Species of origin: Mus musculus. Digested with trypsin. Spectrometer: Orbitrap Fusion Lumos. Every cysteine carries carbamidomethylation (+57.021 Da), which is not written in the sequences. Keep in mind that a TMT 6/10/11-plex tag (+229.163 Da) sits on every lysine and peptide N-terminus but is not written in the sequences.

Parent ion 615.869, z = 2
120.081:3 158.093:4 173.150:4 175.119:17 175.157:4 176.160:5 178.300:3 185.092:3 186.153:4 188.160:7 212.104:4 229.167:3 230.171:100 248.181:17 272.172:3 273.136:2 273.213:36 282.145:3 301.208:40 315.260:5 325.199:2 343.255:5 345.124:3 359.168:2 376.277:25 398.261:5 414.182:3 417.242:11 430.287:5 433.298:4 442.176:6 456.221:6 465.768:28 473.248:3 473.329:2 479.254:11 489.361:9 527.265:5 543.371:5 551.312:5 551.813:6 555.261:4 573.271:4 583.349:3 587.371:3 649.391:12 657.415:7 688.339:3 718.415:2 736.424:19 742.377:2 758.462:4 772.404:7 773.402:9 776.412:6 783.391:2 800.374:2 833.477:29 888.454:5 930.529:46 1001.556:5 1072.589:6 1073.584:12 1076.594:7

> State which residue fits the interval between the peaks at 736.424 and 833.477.
Gap 97.053: proline (P), residue mass 97.053.

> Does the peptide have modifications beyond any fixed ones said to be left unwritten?
No reportable modification.

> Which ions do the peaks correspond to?
185.09 PS internal | 230.17 whole tag | 273.21 a1 | 282.15 PPS internal | 301.21 b1 | 345.12 PSC internal | 376.28 y1 | 398.26 b2 | 417.24 y5^2+ | 442.18 PPSC internal | 465.77 y6^2+ | 489.36 y2 | 555.26 PPSCI internal | 649.39 y3 | 718.42 y4-18 | 736.42 y4 | 742.38 b5 | 833.48 y5 | 930.53 y6

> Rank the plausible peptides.
APPSCIK (confident, 99%)

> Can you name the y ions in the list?
y1, y2, y3, y4, y5 and y6.

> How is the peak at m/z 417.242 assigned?
That's y5^2+ at m/z 417.242, in other words the last 5 residues (PSCIK), charge 2+.

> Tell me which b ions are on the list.
b1, b2 and b5.

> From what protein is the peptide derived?
Diacylglycerol kinase beta (Dgkb, Q6NS52), residues 289 to 295.